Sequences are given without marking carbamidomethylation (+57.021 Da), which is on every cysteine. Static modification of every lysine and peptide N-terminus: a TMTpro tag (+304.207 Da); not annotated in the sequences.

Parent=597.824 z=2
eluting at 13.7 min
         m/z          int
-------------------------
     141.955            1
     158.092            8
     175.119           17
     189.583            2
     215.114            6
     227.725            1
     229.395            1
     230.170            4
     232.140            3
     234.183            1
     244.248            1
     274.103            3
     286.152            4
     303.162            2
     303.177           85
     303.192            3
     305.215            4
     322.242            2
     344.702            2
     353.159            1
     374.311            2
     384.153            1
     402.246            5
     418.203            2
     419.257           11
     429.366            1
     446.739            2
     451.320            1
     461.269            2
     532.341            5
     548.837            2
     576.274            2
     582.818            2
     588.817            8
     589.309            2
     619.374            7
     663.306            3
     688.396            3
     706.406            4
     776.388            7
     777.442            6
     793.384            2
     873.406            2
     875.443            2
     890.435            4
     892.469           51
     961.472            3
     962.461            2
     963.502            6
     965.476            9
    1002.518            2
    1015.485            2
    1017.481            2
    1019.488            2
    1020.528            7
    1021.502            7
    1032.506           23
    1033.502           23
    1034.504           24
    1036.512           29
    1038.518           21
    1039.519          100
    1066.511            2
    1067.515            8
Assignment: NLSSADAGR (secure, 99%)
Molecular formula: C42[13C]7H84N14[15N]2O18
Calculated monoisotopic mass: 1193.6325 Da
Bonds covered: 8 of 8
Order not shown by the fragments: none
Annotation: 158.092: y1-NH3, 175.119: y1, 215.114: y2-NH3, 232.140: y2, 274.103: internal SAD, 286.152: y3-NH3, 303.177: y3, 305.215: intact tag, 418.203: y4, 419.257: b1, 532.341: b2, 576.274: y6, 588.817: precursor-H2O^2, 589.309: precursor-NH3^2, 619.374: b3, 663.306: y7, 688.396: b4-H2O, 706.406: b4, 776.388: y8, 777.442: b5, 875.443: b6-NH3, 892.469: b6, 963.502: b7, 1002.518: b8-H2O, 1020.528: b8

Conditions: The specimen is from Mus musculus. Recorded for this sample: extract: streptavidin-enriched biotinylated proteins; fraction: fraction 3. Enzyme used for proteolysis: trypsin. Dissociation method: HCD.